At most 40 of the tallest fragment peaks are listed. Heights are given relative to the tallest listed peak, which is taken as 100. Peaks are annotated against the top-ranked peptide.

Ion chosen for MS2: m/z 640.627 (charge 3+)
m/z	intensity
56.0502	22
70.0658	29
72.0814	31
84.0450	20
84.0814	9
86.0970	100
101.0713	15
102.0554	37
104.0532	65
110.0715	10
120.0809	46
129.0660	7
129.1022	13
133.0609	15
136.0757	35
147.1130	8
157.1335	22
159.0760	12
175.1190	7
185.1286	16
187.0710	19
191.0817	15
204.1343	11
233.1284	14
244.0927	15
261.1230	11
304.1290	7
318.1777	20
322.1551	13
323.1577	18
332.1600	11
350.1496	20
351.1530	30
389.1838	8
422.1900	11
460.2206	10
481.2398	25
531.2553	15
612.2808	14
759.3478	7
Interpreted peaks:
imm(P): 70.07
imm(E-H2O): 84.05
imm(K-NH3): 84.08
imm(L/I): 86.10
AG-CO internal: 101.07
imm(E): 102.06
imm(M): 104.05
imm(F): 120.08
AG internal: 129.07
y(1)-H2O: 129.10
imm(Y): 136.08
y(1): 147.11
a(2): 157.13
GE-CO internal: 159.08
b(2): 185.13
GE internal: 187.07
y(2): 204.13
PY-CO internal: 233.13
PY internal: 261.12
y(3): 318.18
APY internal: 332.16
PYAG internal: 389.18
PYAGA internal: 460.22
y(4): 481.24
PYAGAA internal: 531.26
y(5): 612.28
y(6): 759.35
Peptide: LAPYAGAAMGEEFMYNGK - good, 90%
Elemental formula: C86H126N20O26S2; Explained intensity: 74%; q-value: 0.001; Organism: Fructobacillus tropaeoli; Residues whose order the peaks leave open: L1-A2, P3-E12

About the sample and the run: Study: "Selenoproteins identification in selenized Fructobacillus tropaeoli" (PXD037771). Species: Fructobacillus tropaeoli. Sample conditions: strain: CRL 2034; material: cell-free extract; medium: MRSf; time: 24 h growth; extract: size-exclusion chromatography selenium peak fraction, trypsin digest. Cleavage enzyme: trypsin. The peptide ions were fragmented by HCD; the mass spectrometer was Q Exactive HF.